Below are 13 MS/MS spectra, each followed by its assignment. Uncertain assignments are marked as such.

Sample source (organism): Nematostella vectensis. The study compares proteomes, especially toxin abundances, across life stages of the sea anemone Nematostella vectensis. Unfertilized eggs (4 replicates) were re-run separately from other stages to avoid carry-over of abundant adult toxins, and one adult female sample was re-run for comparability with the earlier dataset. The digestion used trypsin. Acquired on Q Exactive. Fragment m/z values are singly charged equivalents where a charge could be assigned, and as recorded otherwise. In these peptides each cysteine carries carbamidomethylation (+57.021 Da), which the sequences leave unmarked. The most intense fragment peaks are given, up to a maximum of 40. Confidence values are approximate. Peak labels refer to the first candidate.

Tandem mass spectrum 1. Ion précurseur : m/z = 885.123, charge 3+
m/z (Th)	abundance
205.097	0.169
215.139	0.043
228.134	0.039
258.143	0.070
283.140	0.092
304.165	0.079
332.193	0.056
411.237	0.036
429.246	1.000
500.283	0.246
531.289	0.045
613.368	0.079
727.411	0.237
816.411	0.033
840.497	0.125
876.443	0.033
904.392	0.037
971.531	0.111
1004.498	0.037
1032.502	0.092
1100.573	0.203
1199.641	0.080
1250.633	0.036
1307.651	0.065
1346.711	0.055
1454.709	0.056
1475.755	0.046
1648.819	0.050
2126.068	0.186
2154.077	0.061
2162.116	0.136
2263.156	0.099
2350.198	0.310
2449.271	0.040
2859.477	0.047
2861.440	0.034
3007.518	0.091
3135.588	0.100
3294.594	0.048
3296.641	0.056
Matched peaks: y3 +GQK (332.193), y4 +P (429.246), y5 +A (500.283), y6 +L (613.368), y7 +N (727.411), y8 +L (840.497), y9 +M (971.531), y10 +E (1100.573), y11 +V (1199.641), y12 +F (1346.711), y13 +E (1475.755), y20 (2162.116), y21 +T (2263.156), y22 +S (2350.198), y23 +V (2449.271), b2 +GF (205.097), b3 +V (304.165), b13 (1307.651), b14 +F (1454.709), b20 (2154.077), y2-NH3 (258.143), y4-H2O (411.237), b11-H2O (1032.502), internal LN (228.134), internal PGQ (283.140)
Suggested sequence: GFVSTGGLETTKEFVEMLNLAPGQK, high
Calculated monoisotopic mass: 2652.3469 Da | Cleavages seen: 15 of 24 | Organism: Nematostella vectensis

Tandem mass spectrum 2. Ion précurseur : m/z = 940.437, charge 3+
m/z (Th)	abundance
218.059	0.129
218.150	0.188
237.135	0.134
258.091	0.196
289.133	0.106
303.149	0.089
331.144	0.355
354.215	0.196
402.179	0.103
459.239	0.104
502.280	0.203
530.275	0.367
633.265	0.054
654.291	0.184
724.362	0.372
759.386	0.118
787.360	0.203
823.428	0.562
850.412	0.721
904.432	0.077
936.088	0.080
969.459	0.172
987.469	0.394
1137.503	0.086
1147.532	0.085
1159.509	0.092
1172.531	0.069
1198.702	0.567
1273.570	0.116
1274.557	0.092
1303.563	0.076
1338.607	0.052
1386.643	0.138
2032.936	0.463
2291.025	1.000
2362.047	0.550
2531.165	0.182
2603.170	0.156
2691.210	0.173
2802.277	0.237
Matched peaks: y2 +AK (218.150), y5 +CFE (654.291), y7 +PV (850.412), y8 +H (987.469), y10 +GD (1159.509), y11 +N (1273.570), y12 +L (1386.643), y17 (2032.936), y22 (2531.165), y23 +C (2691.210), b2 +KC (289.133), b4 +GI (459.239), b5 +A (530.275), b7 +PC (787.360), y8-H2O (969.459), y20-NH3++ (1172.531), a5 (502.280), internal CGI (331.144), internal CGIA (402.179), internal PVCFE (633.265)
Suggested sequence: KCGIAPCPEYEKLNGDHPVCFEAK, high
Calculated monoisotopic mass: 2818.2877 Da | Cleavages seen: 12 of 23 | Organism: Nematostella vectensis

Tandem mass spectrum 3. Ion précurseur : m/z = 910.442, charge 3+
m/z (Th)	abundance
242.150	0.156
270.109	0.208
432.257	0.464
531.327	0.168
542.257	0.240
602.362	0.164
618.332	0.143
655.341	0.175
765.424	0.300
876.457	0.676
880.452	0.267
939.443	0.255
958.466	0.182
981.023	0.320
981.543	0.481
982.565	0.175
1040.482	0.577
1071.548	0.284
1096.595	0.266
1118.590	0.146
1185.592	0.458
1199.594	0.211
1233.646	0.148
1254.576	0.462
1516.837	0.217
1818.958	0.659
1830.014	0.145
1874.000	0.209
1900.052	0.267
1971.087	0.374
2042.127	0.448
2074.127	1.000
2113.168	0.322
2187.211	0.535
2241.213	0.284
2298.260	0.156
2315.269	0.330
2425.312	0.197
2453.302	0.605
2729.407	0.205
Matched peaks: y4 (432.257), y5 +V (531.327), y6 +A (602.362), y7 +Y (765.424), y8 +D (880.452), y9 +C (1040.482), y11 +DV (1254.576), b11 (1199.594)
Suggested sequence: IFPEGVGEIQEYIDVCDYAVGLSR, fairly high
Calculated monoisotopic mass: 2728.3054 Da | Cleavages seen: 8 of 23 | Organism: Nematostella vectensis

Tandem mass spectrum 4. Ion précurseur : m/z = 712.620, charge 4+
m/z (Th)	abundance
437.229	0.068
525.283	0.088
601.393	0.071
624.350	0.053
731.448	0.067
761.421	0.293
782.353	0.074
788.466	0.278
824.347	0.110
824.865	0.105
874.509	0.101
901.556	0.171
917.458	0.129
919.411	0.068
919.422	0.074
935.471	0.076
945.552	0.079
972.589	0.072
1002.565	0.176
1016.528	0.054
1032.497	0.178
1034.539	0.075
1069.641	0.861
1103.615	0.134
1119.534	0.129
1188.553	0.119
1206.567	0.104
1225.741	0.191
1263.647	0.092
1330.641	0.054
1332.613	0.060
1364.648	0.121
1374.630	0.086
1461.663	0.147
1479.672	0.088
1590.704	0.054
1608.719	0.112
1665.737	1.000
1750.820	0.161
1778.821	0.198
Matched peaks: y6 (731.448), y7 +G (788.466), y8 +L (901.556), y9 +A (972.589), y10 +P (1069.641), b6 (782.353), b7 +H (919.422), b8 +L (1032.497), b9 +S (1119.534), b10 +S (1206.567), b12 +WS (1479.672), b13 +E (1608.719), b14 +G (1665.737), b15 +I (1778.821), b10-H2O (1188.553), b11-H2O (1374.630), b12-H2O (1461.663), b13-H2O (1590.704), b14-NH3++ (824.865), a15 (1750.820), internal PALGW (525.283), internal PALGWV (624.350)
Suggested sequence: RSNYFNHLSSWSEGIPALGWVTVVK, high
Calculated monoisotopic mass: 2846.4504 Da | Cleavages seen: 13 of 24 | Organism: Nematostella vectensis

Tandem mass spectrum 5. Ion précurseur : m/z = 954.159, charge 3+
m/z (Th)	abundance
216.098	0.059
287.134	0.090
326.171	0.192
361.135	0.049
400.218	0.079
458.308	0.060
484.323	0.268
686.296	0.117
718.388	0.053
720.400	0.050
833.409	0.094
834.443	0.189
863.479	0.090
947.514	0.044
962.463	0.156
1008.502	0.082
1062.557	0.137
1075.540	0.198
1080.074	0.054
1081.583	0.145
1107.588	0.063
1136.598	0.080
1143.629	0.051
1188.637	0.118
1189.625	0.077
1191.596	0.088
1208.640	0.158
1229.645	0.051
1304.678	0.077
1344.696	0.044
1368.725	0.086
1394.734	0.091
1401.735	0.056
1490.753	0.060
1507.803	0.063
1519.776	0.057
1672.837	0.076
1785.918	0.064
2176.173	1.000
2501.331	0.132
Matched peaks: y6 (718.388), y7 +D (833.409), y8 +E (962.463), y9 +L (1075.540), y10 +L (1188.637), y12 +GV (1344.696), y13 +G (1401.735), y22++ (1229.645), b16 (1672.837), b17 +L (1785.918)
Suggested sequence: IGMTSHTVDKFLEGGVLLEDMIDALR, fairly high
Calculated monoisotopic mass: 2859.4511 Da | Cleavages seen: 8 of 25 | Organism: Nematostella vectensis

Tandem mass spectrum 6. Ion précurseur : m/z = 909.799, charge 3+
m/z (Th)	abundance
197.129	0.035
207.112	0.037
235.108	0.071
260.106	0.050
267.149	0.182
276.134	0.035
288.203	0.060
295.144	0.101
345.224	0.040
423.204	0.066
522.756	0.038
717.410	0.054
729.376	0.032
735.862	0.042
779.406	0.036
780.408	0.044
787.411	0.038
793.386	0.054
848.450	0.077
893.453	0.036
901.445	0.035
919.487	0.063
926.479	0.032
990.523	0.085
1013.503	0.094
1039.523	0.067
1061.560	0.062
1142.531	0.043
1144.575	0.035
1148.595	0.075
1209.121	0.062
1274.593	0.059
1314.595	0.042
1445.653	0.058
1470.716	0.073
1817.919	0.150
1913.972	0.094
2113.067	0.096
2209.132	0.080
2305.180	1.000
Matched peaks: y7 (717.410), y8 +M (848.450), y9 +A (919.487), y10 +A (990.523), y11 +A (1061.560), y12 +S (1148.595), y22 (2305.180), b2 +FF (295.144), b3 +Q (423.204), y22-NH3++ (1144.575), a2 (267.149), internal FQ (276.134)
Suggested sequence: FFQPPQDVHLQELSAAAMSGLEALK, fairly high
Calculated monoisotopic mass: 2726.3738 Da | Cleavages seen: 8 of 24 | Organism: Nematostella vectensis

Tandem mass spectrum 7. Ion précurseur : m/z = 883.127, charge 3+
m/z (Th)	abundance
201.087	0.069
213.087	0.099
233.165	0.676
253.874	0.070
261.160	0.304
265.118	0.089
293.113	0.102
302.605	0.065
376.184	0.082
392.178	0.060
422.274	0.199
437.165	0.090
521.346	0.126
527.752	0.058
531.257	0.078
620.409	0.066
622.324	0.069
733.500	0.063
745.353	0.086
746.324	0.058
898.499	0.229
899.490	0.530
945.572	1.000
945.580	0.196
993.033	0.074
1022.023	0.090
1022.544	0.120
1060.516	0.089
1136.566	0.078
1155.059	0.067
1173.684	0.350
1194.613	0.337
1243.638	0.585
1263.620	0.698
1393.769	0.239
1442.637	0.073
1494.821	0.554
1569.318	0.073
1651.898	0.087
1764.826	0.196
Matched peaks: y3 +FKK (422.274), y4 +V (521.346), y5 +V (620.409), y6 +I (733.500), y8 +PD (945.580), y10 +DL (1173.684), y12 +GY (1393.769), y13 +T (1494.821), y16++ +FGV (899.490), b2 +FL (261.160), b3 +D (376.184), b7-H2O (745.353), b7-NH3 (746.324), a2 (233.165), internal PD (213.087), internal YDL (392.178), internal TGYD (437.165)
Suggested sequence: FLDTQGTSFGVTGYDLPDIVVFKK, fairly high
Calculated monoisotopic mass: 2646.3581 Da | Cleavages seen: 11 of 23 | Organism: Nematostella vectensis

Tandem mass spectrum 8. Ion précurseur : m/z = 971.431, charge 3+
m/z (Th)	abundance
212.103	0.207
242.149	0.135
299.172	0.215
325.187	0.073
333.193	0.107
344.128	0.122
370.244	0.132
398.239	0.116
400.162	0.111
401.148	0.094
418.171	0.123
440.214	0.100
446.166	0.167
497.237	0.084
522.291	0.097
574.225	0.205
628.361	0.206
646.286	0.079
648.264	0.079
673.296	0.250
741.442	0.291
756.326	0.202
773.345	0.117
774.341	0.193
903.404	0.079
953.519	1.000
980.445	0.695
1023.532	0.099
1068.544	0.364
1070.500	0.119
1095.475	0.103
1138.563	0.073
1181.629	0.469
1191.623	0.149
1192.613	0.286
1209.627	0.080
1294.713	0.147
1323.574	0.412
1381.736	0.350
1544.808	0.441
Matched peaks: y2 +WK (333.193), y8 (980.445), y9 +D (1095.475), y11 +PM (1323.574), b4 (446.166), b5 +Q (574.225), b6 +V (673.296), b7 +T (774.341), b7-H2O (756.326), b8-H2O (903.404), a4 (418.171), internal PLGG (325.187), internal PMD (344.128), internal MDPG (401.148), internal PLGGD (440.214), internal PGSYQD (648.264)
Suggested sequence: [Gln->pyro-Glu]-QNGYQVTFASPLGGDAPMDPGSYQDWK, fairly high
Calculated monoisotopic mass: 2911.2759 Da | Cleavages seen: 8 of 26 | Organism: Nematostella vectensis

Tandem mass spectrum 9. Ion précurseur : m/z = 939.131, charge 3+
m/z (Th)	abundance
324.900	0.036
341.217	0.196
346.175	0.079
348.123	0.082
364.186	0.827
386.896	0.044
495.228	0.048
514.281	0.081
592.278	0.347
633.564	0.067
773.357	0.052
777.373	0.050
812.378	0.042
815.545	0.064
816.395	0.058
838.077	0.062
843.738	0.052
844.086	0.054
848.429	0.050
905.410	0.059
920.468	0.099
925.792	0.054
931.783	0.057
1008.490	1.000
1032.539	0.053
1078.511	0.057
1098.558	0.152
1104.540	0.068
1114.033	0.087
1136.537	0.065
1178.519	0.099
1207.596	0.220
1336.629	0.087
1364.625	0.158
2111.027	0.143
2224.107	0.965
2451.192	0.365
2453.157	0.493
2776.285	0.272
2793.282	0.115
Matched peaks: y3 +PTF (364.186), y4 +M (495.228), y5 +P (592.278), b9 (1032.539), b18 (2111.027), b19 +I (2224.107), y3-H2O (346.175)
Suggested sequence: KWTAMAVMLCLLENHTPNIPMPTF, low

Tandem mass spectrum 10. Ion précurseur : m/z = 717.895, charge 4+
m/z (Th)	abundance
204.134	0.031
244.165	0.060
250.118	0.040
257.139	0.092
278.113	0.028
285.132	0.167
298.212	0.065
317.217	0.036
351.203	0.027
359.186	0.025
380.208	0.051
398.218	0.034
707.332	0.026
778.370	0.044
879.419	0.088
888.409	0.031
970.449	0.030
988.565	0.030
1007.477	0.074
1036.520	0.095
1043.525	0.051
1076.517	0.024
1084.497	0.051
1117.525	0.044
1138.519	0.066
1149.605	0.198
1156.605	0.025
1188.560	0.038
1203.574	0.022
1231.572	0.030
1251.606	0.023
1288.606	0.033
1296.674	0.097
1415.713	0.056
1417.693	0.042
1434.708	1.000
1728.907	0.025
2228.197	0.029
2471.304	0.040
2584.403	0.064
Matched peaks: y9 (988.565), y16 (1728.907), y22 (2471.304), y23 +L (2584.403), b7-H2O++ (380.208), b24-NH3++ (1296.674)
Suggested sequence: NGLLIEHHLIEVNGQNVVGLKDSEIK, low

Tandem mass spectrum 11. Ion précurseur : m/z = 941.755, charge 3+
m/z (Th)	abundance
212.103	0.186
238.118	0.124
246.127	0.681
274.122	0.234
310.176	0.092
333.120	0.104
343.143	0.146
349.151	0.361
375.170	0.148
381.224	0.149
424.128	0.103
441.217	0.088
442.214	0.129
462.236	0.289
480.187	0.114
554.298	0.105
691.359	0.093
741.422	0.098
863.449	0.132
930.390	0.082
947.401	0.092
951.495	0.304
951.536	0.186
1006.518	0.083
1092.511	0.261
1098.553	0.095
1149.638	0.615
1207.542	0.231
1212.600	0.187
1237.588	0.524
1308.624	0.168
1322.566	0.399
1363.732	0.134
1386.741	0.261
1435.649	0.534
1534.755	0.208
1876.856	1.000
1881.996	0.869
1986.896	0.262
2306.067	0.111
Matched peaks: y2 +YK (310.176), y3 +M (441.217), y4 +L (554.298), y5 +H (691.359), y7 +AT (863.449), y10 +GGD (1092.511), y11 +D (1207.542), y12 +D (1322.566), y13 +L (1435.649), y17 (1876.856), b2 +CI (274.122), b3 +T (375.170), b8 (947.401), y18-H2O (1986.896), a2 (246.127), internal PN (212.103), internal PNM (343.143), internal PNMV (442.214)
Suggested sequence: CITSNGWQPNMVLDDGGDATHLMYK, high
Calculated monoisotopic mass: 2822.2462 Da | Cleavages seen: 12 of 24 | Organism: Nematostella vectensis

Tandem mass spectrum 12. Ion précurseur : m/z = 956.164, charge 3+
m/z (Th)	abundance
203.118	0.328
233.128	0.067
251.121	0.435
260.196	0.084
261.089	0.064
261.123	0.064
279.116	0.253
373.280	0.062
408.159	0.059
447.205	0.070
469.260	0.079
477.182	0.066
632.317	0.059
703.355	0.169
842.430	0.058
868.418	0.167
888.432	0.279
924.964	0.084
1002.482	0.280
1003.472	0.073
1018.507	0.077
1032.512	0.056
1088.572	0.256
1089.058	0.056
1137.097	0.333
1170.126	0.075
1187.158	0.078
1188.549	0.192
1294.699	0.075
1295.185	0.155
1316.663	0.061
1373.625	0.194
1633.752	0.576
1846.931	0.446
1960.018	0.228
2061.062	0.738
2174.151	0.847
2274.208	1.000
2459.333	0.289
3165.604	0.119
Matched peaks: y2 +LK (260.196), y3 +L (373.280), y14++ (842.430), y15 +Y (1846.931), y16 +L (1960.018), y17 +T (2061.062), y18 +L (2174.151), y21 +SVV (2459.333), b2 +FM (279.116), b3 +E (408.159), b4-H2O (477.182), a2 (251.121), internal ME (261.089)
Suggested sequence: FMESVVLTLYNYASNAREEYLLLK, fairly high
Calculated monoisotopic mass: 2865.4623 Da | Cleavages seen: 9 of 23 | Organism: Nematostella vectensis

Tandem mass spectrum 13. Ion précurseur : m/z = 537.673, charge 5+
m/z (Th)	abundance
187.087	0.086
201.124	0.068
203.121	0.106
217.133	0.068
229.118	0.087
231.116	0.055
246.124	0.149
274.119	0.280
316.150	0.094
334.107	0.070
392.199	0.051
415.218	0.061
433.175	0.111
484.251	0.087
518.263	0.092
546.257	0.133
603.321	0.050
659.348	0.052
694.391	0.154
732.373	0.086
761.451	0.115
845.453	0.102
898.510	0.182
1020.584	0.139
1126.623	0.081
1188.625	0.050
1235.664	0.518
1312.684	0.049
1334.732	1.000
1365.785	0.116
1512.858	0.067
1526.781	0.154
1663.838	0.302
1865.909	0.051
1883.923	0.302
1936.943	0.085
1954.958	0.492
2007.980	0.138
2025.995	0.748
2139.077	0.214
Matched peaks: y7 (761.451), y8 +H (898.510), y10 +LD (1126.623), y12 +AD (1312.684), y14 +VD (1526.781), y15 +H (1663.838), y17 +GY (1883.923), y18 +A (1954.958), y19 +A (2025.995), y20 +L (2139.077), b2 +VM (231.116), b4 +SD (433.175), b5 +I (546.257), b6 +L (659.348), y17-H2O (1865.909), y18-H2O (1936.943), y19-H2O (2007.980), a2 (203.121), a5 (518.263), internal DI-CO (201.124), internal DI (229.118), internal SDI (316.150), internal MSD (334.107)
Suggested sequence: VMSDILAAGYHVDADLDHGTTLNKK, high
Calculated monoisotopic mass: 2683.3276 Da | Cleavages seen: 12 of 24 | Organism: Nematostella vectensis